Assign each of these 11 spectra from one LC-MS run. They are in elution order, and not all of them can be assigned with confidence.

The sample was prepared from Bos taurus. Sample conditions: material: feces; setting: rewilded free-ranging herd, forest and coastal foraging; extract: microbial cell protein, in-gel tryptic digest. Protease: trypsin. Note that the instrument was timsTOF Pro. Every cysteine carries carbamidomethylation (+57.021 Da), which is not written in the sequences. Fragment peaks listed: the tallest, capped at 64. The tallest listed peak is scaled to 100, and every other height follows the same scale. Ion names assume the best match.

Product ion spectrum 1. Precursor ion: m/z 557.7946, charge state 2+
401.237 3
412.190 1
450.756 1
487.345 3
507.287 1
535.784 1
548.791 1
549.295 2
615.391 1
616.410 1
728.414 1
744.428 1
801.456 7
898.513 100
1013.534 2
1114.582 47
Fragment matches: 615.391 = y5; 744.428 = y6 +E; 801.456 = y7 +G; 401.237 = y7^2+; 898.513 = y8 +P; 1013.534 = y9 +D; 548.791 = precursor-H2O^2+; 1114.582 = precursor
Possible peptides:
- TDPGEQAKIR (prob. 99%)
Precursor mass error: -2.9 ppm
Explained intensity: 93%
Protein's organism: Bos taurus

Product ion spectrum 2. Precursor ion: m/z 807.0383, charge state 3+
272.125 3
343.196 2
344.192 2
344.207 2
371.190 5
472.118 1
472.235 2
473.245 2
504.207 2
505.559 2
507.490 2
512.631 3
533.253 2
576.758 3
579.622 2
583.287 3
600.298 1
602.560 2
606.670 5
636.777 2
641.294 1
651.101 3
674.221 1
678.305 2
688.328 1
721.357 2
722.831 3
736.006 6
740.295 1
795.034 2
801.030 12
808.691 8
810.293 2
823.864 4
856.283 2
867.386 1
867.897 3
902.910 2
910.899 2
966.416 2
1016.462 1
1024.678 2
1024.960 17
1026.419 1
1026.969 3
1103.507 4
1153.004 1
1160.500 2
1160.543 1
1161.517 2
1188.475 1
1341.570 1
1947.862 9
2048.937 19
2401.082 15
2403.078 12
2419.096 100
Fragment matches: 722.831 = y12^2+; 1947.862 = y17; 2048.937 = y18 +T; 1024.960 = y18^2+; 1160.500 = y21^2+ +DGV; 272.125 = b3 +VDG; 371.190 = b4 +V; 472.235 = b5 +T; 600.298 = b6 +Q; 576.758 = y10-NH3^2+; 1016.462 = y18-NH3^2+; 343.196 = a4; 801.030 = precursor-H2O^3+; 2419.096 = precursor
Possible peptides:
- VDGVTQSSSNFQNSFTDQDSKK (prob. 90%)
Precursor mass error: -0.2 ppm
Explained intensity: 60%

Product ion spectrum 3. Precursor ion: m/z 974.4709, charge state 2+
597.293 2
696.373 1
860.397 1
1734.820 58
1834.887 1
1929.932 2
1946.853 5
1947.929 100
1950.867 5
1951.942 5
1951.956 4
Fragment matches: 1734.820 = y16; 597.293 = b6; 696.373 = b7 +V; 1947.929 = precursor
Possible peptides:
- NVPQGTVDEFSGAEQLEK (prob. 60%)
- another sequence or form (prob. 40%)

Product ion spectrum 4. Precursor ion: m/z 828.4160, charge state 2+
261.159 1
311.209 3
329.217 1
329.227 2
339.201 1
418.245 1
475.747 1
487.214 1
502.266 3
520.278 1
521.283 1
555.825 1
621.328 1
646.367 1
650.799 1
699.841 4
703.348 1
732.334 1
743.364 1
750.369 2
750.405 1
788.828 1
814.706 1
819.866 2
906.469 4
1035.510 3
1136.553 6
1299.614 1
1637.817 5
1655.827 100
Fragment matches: 261.159 = y2 +NK; 906.469 = y9; 1035.510 = y10 +E; 1136.553 = y11 +T; 1299.614 = y12 +Y; 699.841 = y13^2+ +V; 743.364 = y14^2+ +S; 520.278 = b5; 621.328 = b6 +T; 750.369 = b7 +E; 339.201 = b4-H2O; 502.266 = b5-H2O; 1655.827 = precursor
Possible peptides:
- LGSVYTEGGFVEGVNK (prob. 90%)
Precursor mass error: -1.7 ppm
Explained intensity: 83%
Protein's organism: Bos taurus

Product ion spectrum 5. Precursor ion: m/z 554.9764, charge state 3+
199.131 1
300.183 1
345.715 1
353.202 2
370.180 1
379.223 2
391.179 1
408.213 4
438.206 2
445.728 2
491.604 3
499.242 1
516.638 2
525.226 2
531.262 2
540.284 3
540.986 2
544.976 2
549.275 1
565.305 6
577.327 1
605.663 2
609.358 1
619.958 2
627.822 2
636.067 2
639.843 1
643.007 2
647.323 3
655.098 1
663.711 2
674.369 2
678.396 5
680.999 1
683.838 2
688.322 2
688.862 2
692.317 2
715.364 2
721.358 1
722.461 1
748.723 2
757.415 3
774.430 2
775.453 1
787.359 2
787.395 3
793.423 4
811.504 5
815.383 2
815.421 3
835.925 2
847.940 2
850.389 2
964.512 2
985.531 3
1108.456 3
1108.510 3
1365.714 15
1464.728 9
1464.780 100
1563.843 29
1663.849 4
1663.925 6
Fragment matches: 565.305 = y4; 678.396 = y5 +L; 793.423 = y6 +D; 639.843 = y10^2+; 1365.714 = y11 +S; 1464.780 = y12 +V; 1563.843 = y13 +V; 757.415 = b7; 985.531 = b9 +ID
Possible peptides:
- VVVSRSEIDLYNIR (prob. 99%)
Precursor mass error: -1.6 ppm
Explained intensity: 58%
Protein's organism: Bos taurus

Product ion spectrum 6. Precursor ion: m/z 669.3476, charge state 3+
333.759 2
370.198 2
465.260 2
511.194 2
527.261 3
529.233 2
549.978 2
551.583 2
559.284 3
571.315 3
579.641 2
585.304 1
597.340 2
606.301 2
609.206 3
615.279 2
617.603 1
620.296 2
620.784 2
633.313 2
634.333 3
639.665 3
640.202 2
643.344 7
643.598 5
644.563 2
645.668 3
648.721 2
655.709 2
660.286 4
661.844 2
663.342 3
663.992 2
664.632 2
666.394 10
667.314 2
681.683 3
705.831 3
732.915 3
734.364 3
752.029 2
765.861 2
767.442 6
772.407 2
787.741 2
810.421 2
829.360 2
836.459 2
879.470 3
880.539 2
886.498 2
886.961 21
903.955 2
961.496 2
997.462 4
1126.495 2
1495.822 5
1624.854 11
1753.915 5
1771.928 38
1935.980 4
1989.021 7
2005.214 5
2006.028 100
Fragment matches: 666.394 = y5; 767.442 = y6 +T; 880.539 = y7 +L; 1495.822 = y12; 1624.854 = y13 +E; 1771.928 = y14 +F; 645.668 = y15^3+ +Y; 997.462 = b8; 1126.495 = b9 +E; 620.296 = b10^2+ +L; 1753.915 = y14-H2O; 663.342 = precursor-H2O^3+; 2006.028 = precursor
Possible peptides:
- AYFEKTQEELTPFFKK (prob. 90%)
Precursor mass error: +0.6 ppm
Explained intensity: 57%
Protein's organism: Bos taurus

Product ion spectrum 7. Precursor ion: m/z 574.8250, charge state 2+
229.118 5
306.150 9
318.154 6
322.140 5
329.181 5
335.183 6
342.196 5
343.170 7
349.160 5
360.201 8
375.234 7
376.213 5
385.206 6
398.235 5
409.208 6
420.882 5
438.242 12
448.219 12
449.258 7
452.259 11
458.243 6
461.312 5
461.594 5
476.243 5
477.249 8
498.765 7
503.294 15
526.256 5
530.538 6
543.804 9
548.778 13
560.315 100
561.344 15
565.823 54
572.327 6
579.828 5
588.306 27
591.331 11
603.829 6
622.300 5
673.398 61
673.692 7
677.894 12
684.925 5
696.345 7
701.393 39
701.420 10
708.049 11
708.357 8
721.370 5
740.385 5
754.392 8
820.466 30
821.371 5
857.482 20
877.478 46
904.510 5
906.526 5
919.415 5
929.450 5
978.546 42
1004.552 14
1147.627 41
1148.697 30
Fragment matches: 375.234 = y3 +VTR; 503.294 = y4 +Q; 560.315 = y5 +G; 673.398 = y6 +L; 820.466 = y7 +F; 329.181 = b4; 458.243 = b5-H2O; 565.823 = precursor-H2O^2+
Possible peptides:
- GLTGFLGQVTR (prob. 99%)
Precursor mass error: +0.4 ppm
Explained intensity: 32%
Protein's organism: Bos taurus

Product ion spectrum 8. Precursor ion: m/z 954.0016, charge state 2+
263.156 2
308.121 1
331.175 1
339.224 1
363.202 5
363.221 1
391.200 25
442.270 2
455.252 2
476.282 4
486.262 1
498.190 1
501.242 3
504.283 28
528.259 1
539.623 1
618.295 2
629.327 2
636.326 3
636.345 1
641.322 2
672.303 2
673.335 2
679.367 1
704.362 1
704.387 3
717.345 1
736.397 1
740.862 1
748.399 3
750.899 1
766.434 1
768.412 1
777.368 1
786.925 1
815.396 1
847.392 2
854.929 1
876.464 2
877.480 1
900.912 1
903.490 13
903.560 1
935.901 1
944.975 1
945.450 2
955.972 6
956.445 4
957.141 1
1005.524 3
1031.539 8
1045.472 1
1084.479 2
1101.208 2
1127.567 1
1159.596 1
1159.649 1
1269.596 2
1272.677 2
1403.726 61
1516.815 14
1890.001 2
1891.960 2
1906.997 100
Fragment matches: 636.326 = y6; 903.490 = y9 +PAV; 1031.539 = y10 +Q; 1159.596 = y11 +Q; 1403.726 = y13 +PF; 1516.815 = y14 +I; 391.200 = b4; 504.283 = b5 +I; 748.399 = b7 +PF; 876.464 = b8 +Q; 486.262 = b5-H2O; 363.202 = a4; 1906.997 = precursor; 501.242 = internal PFQQ
Possible peptides:
- GGYIIPFQQPAVTTTASR (prob. 90%)
Precursor mass error: -3.3 ppm
Explained intensity: 76%
Protein's organism: Bos taurus

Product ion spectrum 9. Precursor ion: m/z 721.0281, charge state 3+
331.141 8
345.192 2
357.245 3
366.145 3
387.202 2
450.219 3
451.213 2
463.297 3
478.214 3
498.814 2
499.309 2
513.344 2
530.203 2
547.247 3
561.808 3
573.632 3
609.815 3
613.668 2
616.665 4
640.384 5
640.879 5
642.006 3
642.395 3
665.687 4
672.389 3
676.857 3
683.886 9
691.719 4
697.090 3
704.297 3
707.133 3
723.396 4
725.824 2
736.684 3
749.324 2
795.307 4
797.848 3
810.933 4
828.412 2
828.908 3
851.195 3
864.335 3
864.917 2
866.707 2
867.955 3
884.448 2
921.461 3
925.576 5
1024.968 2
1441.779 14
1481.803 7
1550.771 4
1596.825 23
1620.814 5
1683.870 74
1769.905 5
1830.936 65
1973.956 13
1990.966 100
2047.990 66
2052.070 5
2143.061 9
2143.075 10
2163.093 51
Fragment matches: 357.245 = y3 +PLK; 513.344 = y4 +R; 642.395 = y5 +E; 925.576 = y8 +GII; 463.297 = y8^2+; 498.814 = y9^2+ +A; 640.384 = y11^2+ +PW; 683.886 = y12^2+ +S; 1481.803 = y13 +D; 1596.825 = y14 +D; 1683.870 = y15 +S; 1830.936 = y16 +F; 1990.966 = y17 +C; 2047.990 = y18 +G; 331.141 = b3 +LGC; 478.214 = b4 +F; 795.307 = b7 +SDD; 1973.956 = y17-NH3; 864.335 = b8-H2O; 450.219 = a4
Possible peptides:
- LGCFSDDSPWAGIIERPLK (prob. 99%)
Precursor mass error: -2.3 ppm
Explained intensity: 66%

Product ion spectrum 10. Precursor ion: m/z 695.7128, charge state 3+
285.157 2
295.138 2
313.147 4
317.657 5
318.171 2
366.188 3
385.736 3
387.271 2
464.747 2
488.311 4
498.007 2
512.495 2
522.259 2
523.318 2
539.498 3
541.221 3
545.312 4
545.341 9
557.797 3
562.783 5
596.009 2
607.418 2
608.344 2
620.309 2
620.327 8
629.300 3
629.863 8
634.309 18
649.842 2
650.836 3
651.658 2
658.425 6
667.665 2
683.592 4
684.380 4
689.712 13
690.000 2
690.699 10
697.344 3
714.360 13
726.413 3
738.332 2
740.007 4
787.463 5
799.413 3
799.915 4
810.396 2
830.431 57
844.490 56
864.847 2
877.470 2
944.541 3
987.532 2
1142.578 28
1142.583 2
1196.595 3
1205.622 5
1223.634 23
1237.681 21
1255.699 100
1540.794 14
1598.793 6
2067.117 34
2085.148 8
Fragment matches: 387.271 = y3 +VLR; 545.341 = y5 +GT; 658.425 = y6 +L; 787.463 = y7 +E; 844.490 = y8 +G; 1255.699 = y12; 726.413 = y14^2+ +PV; 634.309 = b5; 317.657 = b5^2+; 366.188 = b6^2+ +P; 830.431 = b7 +V; 1142.578 = b10 +PNT; 649.842 = b12^2+ +VG; 714.360 = b13^2+ +E; 1540.794 = b14 +L; 799.413 = b15^2+ +G; 1237.681 = y12-H2O; 562.783 = b10-H2O^2+; 1223.634 = b11-H2O; 689.712 = precursor-H2O^3+; 608.344 = internal PVPNTV; 799.915 = b15^2+ 13C
Possible peptides:
- RFCGLPVPNTVGELGTVLR (prob. 99%)
Precursor mass error: -1.7 ppm
Explained intensity: 70%
Protein's organism: Bos taurus

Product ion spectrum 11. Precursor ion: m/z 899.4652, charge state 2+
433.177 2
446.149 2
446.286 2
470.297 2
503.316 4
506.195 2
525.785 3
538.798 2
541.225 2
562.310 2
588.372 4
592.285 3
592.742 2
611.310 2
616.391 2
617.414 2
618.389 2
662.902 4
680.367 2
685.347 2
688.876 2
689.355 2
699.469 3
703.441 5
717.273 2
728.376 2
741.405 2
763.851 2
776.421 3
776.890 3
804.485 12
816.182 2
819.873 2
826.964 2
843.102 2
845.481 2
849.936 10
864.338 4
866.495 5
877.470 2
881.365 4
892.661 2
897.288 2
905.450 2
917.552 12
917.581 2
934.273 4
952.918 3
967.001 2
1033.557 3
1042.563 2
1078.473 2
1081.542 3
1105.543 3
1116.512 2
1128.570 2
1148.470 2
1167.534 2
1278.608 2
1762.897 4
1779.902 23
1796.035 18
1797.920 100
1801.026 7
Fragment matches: 503.316 = y5; 616.391 = y6 +L; 703.441 = y7 +S; 804.485 = y8 +T; 917.552 = y9 +L; 849.936 = y15^2+; 881.365 = b7; 717.273 = b6-NH3; 864.338 = b7-NH3; 1078.473 = b9-NH3; 1278.608 = b11-NH3; 1797.920 = precursor
Possible peptides:
- VFENEDFLTSLTALAK (prob. 90%)
Precursor mass error: -2.1 ppm
Explained intensity: 49%
Protein's organism: Bos taurus